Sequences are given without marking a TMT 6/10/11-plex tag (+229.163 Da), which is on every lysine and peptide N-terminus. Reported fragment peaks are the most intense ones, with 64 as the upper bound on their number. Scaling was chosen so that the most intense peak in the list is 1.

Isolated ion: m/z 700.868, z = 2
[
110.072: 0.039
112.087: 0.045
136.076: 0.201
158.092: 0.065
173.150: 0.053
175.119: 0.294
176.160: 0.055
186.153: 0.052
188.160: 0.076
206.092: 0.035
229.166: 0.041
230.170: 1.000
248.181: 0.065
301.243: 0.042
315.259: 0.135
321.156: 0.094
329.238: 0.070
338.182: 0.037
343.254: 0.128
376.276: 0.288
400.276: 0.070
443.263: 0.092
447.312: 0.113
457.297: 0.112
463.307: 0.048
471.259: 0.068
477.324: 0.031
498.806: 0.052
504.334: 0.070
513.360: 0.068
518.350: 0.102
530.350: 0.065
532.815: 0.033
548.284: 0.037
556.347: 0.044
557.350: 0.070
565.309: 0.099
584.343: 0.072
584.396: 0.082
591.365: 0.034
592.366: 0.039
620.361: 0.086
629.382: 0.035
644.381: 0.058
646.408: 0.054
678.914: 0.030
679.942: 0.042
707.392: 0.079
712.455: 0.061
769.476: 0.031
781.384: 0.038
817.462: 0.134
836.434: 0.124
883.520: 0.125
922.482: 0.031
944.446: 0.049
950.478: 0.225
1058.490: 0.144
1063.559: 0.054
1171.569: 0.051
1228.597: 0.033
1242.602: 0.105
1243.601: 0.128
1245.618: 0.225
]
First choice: INYSENLYR
Conf.: 99%
PTMs: only the fixed ones
Formula: C60[13C]4H98N15[15N]O19
Calculated monoisotopic mass: 1399.7299 Da
Bond coverage: 8 of 8
Neutral mass: 1399.721 Da
Order not fixed by the main ion series: none
Fragment matches: 175.119 (y1) | 338.182 (y2) | 565.309 (y4) | 781.384 (y6) | 944.446 (y7) | 1058.490 (y8) | 343.254 (b1) | 457.297 (b2) | 620.361 (b3) | 707.392 (b4) | 836.434 (b5) | 950.478 (b6) | 1063.559 (b7) | 158.092 (y1-NH3) | 321.156 (y2-NH3) | 548.284 (y4-NH3) | 315.259 (a1) | 592.366 (a3) | 922.482 (a6) | 112.087 (R-NH3 immonium) | 136.076 (Y immonium) | 230.170 (tag ion)

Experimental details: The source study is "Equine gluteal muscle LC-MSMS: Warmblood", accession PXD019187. Species sampled: Equus caballus. Conditions of this sample: strain: Warmblood; material: gluteus medius muscle; mixed groups: myofibrillar myopathy and control horses in one TMT10 set; extract: RIPA buffer protein extract, tryptic peptides. The proteins underwent trypsin digestion. MS used: Q Exactive HF.